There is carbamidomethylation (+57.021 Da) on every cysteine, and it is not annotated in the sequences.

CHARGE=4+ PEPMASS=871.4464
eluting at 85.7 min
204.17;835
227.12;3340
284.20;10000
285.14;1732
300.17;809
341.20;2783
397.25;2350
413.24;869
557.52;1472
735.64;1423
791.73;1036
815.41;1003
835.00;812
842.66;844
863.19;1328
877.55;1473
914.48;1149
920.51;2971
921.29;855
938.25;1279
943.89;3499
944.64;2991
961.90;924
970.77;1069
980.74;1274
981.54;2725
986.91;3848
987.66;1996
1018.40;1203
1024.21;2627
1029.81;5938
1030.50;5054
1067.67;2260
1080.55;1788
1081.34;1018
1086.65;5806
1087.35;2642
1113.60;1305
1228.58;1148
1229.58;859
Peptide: [Acetyl]-ALGLEQAEEQRLYQQTLLQDGLKDMLDHGK
Reliability: almost certain
Other possibilities: none close
Mods: acetylation on the N-terminus; Formula: C150H244N42O51S; Species: Homo sapiens
Fragment matches: 284.20 -> b3, 1029.81 -> y26^3, 1086.65 -> y28^3, 986.91 -> y25^3, 943.89 -> y24^3, 227.12 -> b2, 920.51 -> y23^3, 341.20 -> y3, 397.25 -> b4, 557.52 -> y10^2, 735.64 -> y13^2, 1113.60 -> y10, 1228.58 -> y11, 970.77 -> y17^2, 815.41 -> y7, 1229.58 -> y11 13C, 842.66 -> y15^2, 204.17 -> y2

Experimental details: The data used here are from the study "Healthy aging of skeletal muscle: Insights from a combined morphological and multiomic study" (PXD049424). Organism of origin: Homo sapiens. Conditions of this sample: material: skeletal muscle biopsy; clinical group: healthy (no neuromuscular disorder); extract: whole tissue protein lysate, tryptic digest. Proteins were cut into peptides with trypsin. Fragmentation was carried out by HCD, with Orbitrap Fusion Lumos as the instrument. The fragment scans are low resolution (about ±0.5 m/z).